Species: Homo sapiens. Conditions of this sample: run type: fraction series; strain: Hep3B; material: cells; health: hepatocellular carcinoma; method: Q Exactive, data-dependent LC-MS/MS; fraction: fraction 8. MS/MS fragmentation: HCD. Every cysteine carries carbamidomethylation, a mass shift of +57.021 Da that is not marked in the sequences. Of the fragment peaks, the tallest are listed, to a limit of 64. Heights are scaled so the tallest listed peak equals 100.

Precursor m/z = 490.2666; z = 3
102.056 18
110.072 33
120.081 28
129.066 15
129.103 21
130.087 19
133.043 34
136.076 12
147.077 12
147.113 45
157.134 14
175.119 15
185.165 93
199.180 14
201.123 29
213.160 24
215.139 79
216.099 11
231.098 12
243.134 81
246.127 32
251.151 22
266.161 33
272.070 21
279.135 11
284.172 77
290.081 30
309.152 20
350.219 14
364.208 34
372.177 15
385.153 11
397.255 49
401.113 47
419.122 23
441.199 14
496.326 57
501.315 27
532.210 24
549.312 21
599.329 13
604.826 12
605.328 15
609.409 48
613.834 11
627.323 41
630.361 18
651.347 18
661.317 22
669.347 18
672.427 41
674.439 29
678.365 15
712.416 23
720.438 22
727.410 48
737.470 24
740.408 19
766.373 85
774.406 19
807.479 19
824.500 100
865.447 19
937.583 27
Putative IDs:
* IEECISQIVLHK - 99%
Mass error: +1.6 ppm
Share of listed intensity explained: 64%
Source protein: Protein diaphanous homolog 1 (DIAPH1, O60610)
Protein positions: 434-445
Neutral mass: 1467.778 Da
Peaks accounted for:
102.056 18 E immonium
110.072 33 H immonium
120.081 28 unknown
129.066 15 unknown
129.103 21 y1-H2O
130.087 19 y1-NH3
133.043 34 C(cam) immonium
136.076 12 unknown
147.077 12 unknown
147.113 45 y1
157.134 14 unknown
175.119 15 unknown
185.165 93 internal IV-CO
199.180 14 unknown
201.123 29 internal IS
213.160 24 internal IV
215.139 79 a2
216.099 11 internal SQ
231.098 12 unknown
243.134 81 b2
246.127 32 unknown
251.151 22 internal LH
266.161 33 y2-H2O
272.070 21 internal EC-H2O
279.135 11 unknown
284.172 77 y2
290.081 30 internal EC
309.152 20 unknown
350.219 14 internal VLH
364.208 34 unknown
372.177 15 b3
385.153 11 unknown
397.255 49 y3
401.113 47 internal EEC-H2O
419.122 23 internal EEC
441.199 14 unknown
496.326 57 y4
501.315 27 unknown
532.210 24 b4
549.312 21 y9++
599.329 13 unknown
604.826 12 y10-H2O++
605.328 15 y10-H2O++ isotope
609.409 48 y5
613.834 11 y10++
627.323 41 unknown
630.361 18 unknown
651.347 18 unknown
661.317 22 unknown
669.347 18 y11-H2O++
672.427 41 unknown
674.439 29 unknown
678.365 15 unknown
712.416 23 unknown
720.438 22 y6-NH3
727.410 48 unknown
737.470 24 y6
740.408 19 unknown
766.373 85 unknown
774.406 19 unknown
807.479 19 y7-NH3
824.500 100 y7
865.447 19 unknown
937.583 27 y8